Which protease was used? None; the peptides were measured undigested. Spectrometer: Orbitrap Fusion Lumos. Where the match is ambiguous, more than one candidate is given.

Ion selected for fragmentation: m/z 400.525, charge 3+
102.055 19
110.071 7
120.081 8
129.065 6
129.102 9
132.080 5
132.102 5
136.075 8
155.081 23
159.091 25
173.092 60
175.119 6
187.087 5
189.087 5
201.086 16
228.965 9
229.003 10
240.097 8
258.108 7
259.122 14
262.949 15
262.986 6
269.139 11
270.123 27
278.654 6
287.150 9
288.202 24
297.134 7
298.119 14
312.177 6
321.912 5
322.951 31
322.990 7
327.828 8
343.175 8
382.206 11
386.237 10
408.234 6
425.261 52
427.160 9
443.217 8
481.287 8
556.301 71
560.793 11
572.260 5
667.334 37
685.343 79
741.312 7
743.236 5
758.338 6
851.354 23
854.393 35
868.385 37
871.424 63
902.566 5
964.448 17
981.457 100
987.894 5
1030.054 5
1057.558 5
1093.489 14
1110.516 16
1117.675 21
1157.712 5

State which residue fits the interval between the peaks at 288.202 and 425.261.
Gap: 137.059 | Match: histidine (H) | Residue mass: 137.059

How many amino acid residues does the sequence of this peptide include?
A total of 9 residues.

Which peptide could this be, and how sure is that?
AEQWEMHRL, 99%

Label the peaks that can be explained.
y5+ = 685.343; y4+ = 556.301; y6+ = 871.424; a2+ = 173.092; y3+ = 425.261; y5-H2O+ = 667.334; y6-NH3+ = 854.393; W immonium = 159.091; y2+ = 288.202; E immonium = 102.055; b2+ = 201.086; y8-H2O+ = 1110.516; int(EQ-H2O) = 240.097; y5++ = 343.175; H immonium = 110.071; int(EQ) = 258.108; y3-NH3+ = 408.234; y4++ = 278.654; y1+ = 132.102

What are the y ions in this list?
y1, y2, y3, y4, y5 and y6.

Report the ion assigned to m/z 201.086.
Ion b2+ is the peak at m/z 201.086: the first 2 residues (AE), charge 1+.

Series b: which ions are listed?
b2.

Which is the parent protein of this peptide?
Protein regulator of cytokinesis 1 (PRC1, O43663), residues 433 to 441.